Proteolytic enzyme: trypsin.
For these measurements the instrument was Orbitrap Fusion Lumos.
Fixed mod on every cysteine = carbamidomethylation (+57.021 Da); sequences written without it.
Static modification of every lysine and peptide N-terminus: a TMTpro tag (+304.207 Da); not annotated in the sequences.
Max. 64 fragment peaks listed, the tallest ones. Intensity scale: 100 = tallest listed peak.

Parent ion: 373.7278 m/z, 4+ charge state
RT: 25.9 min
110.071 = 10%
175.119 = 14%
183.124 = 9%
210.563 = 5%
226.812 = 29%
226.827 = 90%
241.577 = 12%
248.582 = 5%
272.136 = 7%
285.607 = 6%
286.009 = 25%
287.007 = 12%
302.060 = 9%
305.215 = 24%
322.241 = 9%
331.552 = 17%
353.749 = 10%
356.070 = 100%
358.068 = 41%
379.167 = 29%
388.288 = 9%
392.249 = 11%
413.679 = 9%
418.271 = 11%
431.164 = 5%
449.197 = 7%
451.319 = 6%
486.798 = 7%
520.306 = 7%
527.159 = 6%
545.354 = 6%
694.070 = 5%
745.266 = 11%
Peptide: SQHEVRK, probability 90%
Formula: C52[13C]14H112N16[15N]4O18 | Theoretical neutral mass: 1490.8815 Da | Share of listed intensity explained: 15% | Backbone bonds with an ion: 5 of 6 | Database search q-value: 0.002 | Measured neutral mass: 1490.882 Da
Marked peaks: H immonium (110.07) | intact tag (305.22) | y3++ (353.75) | b1 (392.25) | y4++ (418.27) | y1 (451.32) | y5++ (486.80) | b2 (520.31)